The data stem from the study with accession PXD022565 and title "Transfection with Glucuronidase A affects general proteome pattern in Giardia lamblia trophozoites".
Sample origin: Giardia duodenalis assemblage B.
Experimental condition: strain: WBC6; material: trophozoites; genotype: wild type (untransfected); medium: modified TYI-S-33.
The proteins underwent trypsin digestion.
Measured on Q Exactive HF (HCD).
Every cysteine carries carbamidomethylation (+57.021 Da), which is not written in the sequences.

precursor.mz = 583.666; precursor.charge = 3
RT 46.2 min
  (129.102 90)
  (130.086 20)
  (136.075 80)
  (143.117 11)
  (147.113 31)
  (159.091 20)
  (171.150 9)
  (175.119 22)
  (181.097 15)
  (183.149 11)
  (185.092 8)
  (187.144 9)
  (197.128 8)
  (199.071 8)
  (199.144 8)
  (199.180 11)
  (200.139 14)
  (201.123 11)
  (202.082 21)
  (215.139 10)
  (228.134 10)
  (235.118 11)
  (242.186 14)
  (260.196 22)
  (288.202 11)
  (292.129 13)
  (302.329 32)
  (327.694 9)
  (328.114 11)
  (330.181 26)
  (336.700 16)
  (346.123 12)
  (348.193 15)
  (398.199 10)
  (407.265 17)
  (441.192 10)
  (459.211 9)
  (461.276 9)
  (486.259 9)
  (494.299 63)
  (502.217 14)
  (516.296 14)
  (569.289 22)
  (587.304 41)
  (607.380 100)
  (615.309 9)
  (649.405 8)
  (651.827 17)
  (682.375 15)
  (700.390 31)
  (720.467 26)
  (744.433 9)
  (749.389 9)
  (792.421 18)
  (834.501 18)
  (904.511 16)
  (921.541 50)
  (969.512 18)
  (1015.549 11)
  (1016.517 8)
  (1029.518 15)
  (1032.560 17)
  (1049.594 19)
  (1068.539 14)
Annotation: [(129.102, "y1-H2O"), (130.086, "y1-NH3"), (147.113, "y1"), (187.144, "int(TI-CO)"), (197.128, "int(TI-H2O)"), (200.139, "int(NI-CO)"), (201.123, "int(IS)"), (202.082, "int(SN)"), (215.139, "int(TI)"), (228.134, "int(NI)"), (235.118, "b4-NH3(2+)"), (242.186, "b2"), (260.196, "y2"), (328.114, "int(EDT-H2O)"), (330.181, "int(ISF-H2O)"), (346.123, "int(EDT)"), (348.193, "int(ISF)"), (407.265, "y3"), (459.211, "int(EDTI)"), (461.276, "y8(2+)"), (486.259, "b4"), (494.299, "y4"), (516.296, "y9-H2O(2+)"), (569.289, "b5-H2O"), (587.304, "b5"), (607.380, "y5"), (682.375, "b6-H2O"), (700.390, "b6"), (720.467, "y6"), (834.501, "y7"), (904.511, "y8-NH3"), (921.541, "y8"), (1029.518, "b9"), (1032.560, "y9-NH3"), (1049.594, "y9")]
Hits:
1. IKEDTIQSNIISFIK: 0.99
Modified residues: none | Monoisotopic mass: 1747.9720 Da | Intensity explained: 65% | Bond coverage: 12 of 14 | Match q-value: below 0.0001 | Order not shown by the fragments: I1-K2, E3-D4